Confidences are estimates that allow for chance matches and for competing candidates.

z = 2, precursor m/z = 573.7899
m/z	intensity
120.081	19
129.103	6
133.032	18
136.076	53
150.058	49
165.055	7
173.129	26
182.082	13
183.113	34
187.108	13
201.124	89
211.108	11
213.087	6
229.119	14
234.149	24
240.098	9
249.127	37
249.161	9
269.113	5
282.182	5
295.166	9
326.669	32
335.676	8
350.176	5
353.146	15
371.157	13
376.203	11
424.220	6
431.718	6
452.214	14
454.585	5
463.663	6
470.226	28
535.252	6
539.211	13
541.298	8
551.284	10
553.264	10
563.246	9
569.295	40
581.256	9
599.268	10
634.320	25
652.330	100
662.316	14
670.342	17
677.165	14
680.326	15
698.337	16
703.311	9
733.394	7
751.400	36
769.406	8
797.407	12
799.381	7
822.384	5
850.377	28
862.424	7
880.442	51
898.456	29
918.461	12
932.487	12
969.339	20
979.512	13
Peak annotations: y1 at 150.058 | y2 at 249.127 | y3 at 350.176 | y9 at 918.461 | b2 at 229.119 | b6 at 599.268 | b7 at 698.337 | b8 at 797.407 | b9 at 898.456 | b2-H2O at 211.108 | b6-H2O at 581.256 | b7-H2O at 680.326 | b9-H2O at 880.442 | b10-H2O at 979.512 | a2 at 201.124 | a7 at 670.342 | a8 at 769.406 | int(PDGT) at 371.157 | int(PDGTV) at 470.226 | int(PDGTVV) at 569.295
Rank 1: EVPDGTVVTVM 99%
Elemental formula: C49H83N11O18S
Calculated monoisotopic mass: 1145.5638 Da
Explained intensity: 40%
Cleavages seen: 6 of 10
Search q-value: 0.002
Order not fixed by the main ion series: E1-V2, P3-T6

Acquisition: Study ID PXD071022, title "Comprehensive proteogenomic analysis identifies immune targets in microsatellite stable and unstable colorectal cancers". Species sampled: Homo sapiens. Experimental condition: material: primary tumor tissue (colon); clinical group: colorectal adenocarcinoma; extract: HLA class I peptides (W6/32 immunoprecipitation). No digest: the peptides were measured without adding a protease. The data come from Orbitrap Ascend.